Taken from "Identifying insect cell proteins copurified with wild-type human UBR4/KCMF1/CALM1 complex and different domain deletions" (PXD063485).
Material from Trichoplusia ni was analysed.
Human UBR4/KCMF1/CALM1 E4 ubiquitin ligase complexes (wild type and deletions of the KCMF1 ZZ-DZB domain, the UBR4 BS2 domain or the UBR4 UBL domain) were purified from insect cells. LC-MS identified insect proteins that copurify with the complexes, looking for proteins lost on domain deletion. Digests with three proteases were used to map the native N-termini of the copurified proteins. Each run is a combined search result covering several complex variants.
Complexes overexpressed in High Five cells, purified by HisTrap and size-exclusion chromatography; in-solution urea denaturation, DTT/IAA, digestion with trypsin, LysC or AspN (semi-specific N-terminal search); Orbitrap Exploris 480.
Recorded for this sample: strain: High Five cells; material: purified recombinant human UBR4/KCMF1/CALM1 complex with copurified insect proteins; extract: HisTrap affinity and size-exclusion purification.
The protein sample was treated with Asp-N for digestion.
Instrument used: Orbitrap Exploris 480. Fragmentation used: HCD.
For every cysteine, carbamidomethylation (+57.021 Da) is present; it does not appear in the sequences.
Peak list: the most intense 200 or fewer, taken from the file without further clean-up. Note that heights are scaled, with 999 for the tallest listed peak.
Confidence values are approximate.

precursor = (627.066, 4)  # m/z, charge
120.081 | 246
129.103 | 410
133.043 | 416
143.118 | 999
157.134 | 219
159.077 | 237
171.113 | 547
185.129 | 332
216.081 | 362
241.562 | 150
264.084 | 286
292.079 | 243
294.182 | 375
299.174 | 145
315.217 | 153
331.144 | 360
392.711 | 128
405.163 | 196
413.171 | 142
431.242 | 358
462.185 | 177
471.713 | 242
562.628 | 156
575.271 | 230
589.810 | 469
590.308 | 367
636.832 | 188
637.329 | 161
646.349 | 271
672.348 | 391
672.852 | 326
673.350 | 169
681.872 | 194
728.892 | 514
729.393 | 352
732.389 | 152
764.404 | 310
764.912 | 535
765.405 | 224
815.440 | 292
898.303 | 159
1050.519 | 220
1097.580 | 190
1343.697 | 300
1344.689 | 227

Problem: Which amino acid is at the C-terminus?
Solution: Phenylalanine (F).

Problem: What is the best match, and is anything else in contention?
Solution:
  AVCMLSNTTAIAEAWARLDHKF, 99%

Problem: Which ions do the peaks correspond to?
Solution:
imm F	120.08
imm C(cam)	133.04
a2	143.12
int(AI-28)	157.13
b2	171.11
int(AI)	185.13
int(CM-28)	264.08
int(CM)	292.08
y2	294.18
b3	331.14
int(CML)	405.16
y3	431.24
b4	462.19
b5	575.27
y10^2+	636.83
y10^2+ M+1	637.33
y11^2+	672.35
y11^2+ M+1	672.85
y11^2+ M+2	673.35
y12^2+	728.89
y12^2+ M+1	729.39
y13^2+	764.40
y13^2+ M+1	764.91
y11	1343.70